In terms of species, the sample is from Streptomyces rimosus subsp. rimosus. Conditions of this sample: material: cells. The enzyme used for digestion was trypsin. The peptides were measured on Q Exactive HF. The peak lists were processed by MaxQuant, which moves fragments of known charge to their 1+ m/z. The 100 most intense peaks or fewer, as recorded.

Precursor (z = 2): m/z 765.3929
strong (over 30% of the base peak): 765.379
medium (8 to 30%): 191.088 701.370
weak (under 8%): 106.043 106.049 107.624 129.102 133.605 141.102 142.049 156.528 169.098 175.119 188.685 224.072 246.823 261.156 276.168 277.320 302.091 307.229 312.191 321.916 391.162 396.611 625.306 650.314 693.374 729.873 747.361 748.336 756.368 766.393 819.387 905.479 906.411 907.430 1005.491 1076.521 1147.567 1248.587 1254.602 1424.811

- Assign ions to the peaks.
  y1 +R 175.119
y2 +T 276.168
y5 +PHD 625.306
y7 +GH 819.387
y8 +S 906.411
y9 +V 1005.491
y10 +A 1076.521
y11 +A 1147.567
y12 +T 1248.587
y14^2 +PL 729.873
b2 +AP 169.098
b10 905.479
b13 +PHD 1254.602
a2 141.102
int(PLT) 312.191

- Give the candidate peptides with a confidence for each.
  #1 APLTAAVSGHPHDTR | 99%